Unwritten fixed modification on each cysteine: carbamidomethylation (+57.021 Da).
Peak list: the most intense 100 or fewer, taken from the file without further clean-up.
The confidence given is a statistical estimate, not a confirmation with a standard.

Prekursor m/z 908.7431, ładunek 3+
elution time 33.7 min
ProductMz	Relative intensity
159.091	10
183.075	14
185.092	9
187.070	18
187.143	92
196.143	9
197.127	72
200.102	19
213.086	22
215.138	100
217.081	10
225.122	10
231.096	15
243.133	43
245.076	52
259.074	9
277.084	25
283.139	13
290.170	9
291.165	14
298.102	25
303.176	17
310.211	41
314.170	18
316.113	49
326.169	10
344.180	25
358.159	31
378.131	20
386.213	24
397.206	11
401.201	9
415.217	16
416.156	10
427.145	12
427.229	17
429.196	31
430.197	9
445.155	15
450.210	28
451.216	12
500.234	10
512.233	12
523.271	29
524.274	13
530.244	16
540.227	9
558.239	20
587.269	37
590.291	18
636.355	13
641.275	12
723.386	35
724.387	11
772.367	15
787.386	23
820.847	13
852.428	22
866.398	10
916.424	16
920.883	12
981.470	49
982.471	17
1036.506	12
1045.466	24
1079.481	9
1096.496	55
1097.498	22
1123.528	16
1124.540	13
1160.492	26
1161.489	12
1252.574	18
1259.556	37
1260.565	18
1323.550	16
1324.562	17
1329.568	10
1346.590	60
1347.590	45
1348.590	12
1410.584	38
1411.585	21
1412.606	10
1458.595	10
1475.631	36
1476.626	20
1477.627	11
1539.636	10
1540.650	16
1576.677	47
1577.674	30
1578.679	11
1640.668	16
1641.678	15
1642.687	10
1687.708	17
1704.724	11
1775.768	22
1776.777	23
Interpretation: ITLEADEIAQTESYDEESLHM(+15.99)RQ
Certainty: 0.98
Theoretical neutral mass: 2723.2232 Da
Mass error: -5.8 ppm
Share of listed intensity explained: 72%
Cleavages seen: 13 of 22
Protein: DNA-directed RNA polymerase subunit alpha (rpoA, A5FN15)
Position in protein: 233-255
Organism: Flavobacterium johnsoniae
Neutral mass: 2723.207 Da
Order not fixed by the main ion series: I1-T2, L3-E7, I8-Q10, S18-L19, R22-Q23
Assignments: y2 (303.176) | y3 (450.210) | y4 (587.269) | y6 (787.386) | y7 (916.424) | y8 (1045.466) | y9 (1160.492) | y10 (1323.550) | y11 (1410.584) | y12 (1539.636) | y13 (1640.668) | y13^2+ (820.847) | b2 (215.138) | b7 (772.367) | y3-64 (386.213) | y4-64 (523.271) | y5-64 (636.355) | y6-64 (723.386) | y7-64 (852.428) | y8-64 (981.470) | y9-64 (1096.496) | y10-64 (1259.556) | y11-64 (1346.590) | y12-64 (1475.631) | y13-64 (1576.677) | y15-64 (1775.768) | b2-18 (197.127) | b3-18 (310.211) | a2 (187.143) | int EAD-18 (298.102) | int LEA (314.170) | int EAD (316.113) | int TLE-18 (326.169) | int TLE (344.180) | int DEI (358.159) | int TLEA (415.217) | int LEAD (429.196) | int EADE (445.155) | int LEAD 13C (430.197) | y3 13C (451.216) | y4-64 13C (524.274) | y6-64 13C (724.387) | y8-64 13C (982.471) | y9-64 13C (1097.498) | y9 13C (1161.489) | y10-64 13C (1260.565) | y10 13C (1324.562) | y11-64 13C (1347.590) | y11-64 13C2 (1348.590) | y11 13C (1411.585) | y12-64 13C (1476.626) | y12-64 13C2 (1477.627) | y12 13C (1540.650) | y13-64 13C (1577.674) | y13-64 13C2 (1578.679) | y13 13C (1641.678) | y13 13C2 (1642.687) | y15-64 13C (1776.777)

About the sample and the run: Organism: Flavobacterium johnsoniae UW101. The sample: strain: UW101; material: soluble fraction; extract: SDS-PAGE gel bands, trypsin digest. Protein cleavage by trypsin. Mass spectrometer: Orbitrap Fusion Lumos.